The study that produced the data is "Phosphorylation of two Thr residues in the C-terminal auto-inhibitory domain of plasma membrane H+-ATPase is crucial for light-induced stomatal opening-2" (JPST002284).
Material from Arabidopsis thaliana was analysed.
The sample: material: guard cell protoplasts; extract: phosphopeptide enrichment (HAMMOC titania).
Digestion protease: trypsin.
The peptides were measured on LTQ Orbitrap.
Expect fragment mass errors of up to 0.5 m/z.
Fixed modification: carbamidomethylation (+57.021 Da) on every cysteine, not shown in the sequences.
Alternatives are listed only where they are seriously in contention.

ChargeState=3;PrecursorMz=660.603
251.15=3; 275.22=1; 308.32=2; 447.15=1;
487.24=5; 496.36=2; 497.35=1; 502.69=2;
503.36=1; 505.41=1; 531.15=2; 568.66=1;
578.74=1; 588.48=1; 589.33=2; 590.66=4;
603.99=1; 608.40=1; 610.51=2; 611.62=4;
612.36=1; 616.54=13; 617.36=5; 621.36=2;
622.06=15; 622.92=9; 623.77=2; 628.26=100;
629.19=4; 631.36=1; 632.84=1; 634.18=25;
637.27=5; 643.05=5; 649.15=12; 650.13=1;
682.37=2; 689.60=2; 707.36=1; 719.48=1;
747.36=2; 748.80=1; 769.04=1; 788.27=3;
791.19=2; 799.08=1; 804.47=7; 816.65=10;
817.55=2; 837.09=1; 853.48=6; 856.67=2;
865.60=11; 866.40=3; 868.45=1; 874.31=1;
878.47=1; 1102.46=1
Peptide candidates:
- IHGHGDSSSLS[+79.9663]DSDDDKK - favoured, 75%
- IHGHGDSSS[+79.9663]LSDSDDDKK - outside chance, 10%
- IHGHGDSS[+79.9663]SLSDSDDDKK - outside chance, 5%
- IHGHGDS[+79.9663]SSLSDSDDDKK - outside chance, 5%
Measured neutral mass: 1978.787 Da
Peak identities, assuming the first:
  251.15 b2
  502.69 y9-H3PO4 2+
  628.26 precursor-H3PO4 3+
  637.27 b12 2+
  682.37 y12 2+
  689.60 b14-H3PO4 2+
  788.27 y15-H3PO4 2+
  816.65 y16-H3PO4 2+
  853.48 b16 2+
  865.60 y16 2+